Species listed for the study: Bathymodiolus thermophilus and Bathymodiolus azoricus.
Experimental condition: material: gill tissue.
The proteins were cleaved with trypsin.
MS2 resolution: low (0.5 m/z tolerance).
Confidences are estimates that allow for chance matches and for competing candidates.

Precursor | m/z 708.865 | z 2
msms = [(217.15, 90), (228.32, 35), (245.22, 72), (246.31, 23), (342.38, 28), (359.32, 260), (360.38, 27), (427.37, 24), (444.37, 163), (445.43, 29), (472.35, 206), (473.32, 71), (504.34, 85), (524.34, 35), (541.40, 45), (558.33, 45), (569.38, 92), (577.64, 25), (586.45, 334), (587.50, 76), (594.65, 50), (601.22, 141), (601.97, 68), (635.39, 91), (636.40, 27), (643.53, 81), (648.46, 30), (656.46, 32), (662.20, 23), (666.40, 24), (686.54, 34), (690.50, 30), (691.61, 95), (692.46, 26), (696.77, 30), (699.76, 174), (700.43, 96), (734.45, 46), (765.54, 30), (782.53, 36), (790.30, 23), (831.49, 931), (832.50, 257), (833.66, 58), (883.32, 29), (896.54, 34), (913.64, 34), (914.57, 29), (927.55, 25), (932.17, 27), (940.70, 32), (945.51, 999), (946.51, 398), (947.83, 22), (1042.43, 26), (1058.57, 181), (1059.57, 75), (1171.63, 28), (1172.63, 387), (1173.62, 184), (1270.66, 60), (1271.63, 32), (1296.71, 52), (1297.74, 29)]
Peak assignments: 504.34 (y4), 635.39 (y5), 734.45 (y6), 831.49 (y7), 945.51 (y8), 1058.57 (y9), 1172.63 (y10), 643.53 (y11++), 245.22 (b2), 359.32 (b3), 472.35 (b4), 586.45 (b5), 782.53 (b7), 913.64 (b8), 1042.43 (b9), 1171.63 (b10), 1270.66 (b11), 927.55 (y8-H2O), 569.38 (b5-NH3), 666.40 (b6-NH3), 765.54 (b7-NH3), 896.54 (b8-NH3), 217.15 (a2), 444.37 (a4), 558.33 (a5), 699.76 (parent-H2O++), 360.38 (b3 isotope), 587.50 (b5 isotope), 636.40 (y5 isotope), 832.50 (y7 isotope), 946.51 (y8 isotope), 1059.57 (y9 isotope), 1173.62 (y10 isotope), 1271.63 (b11 isotope)
Best candidate: MININPVMEEVK, 99%
PTMs: none; Theoretical neutral mass: 1415.7153 Da; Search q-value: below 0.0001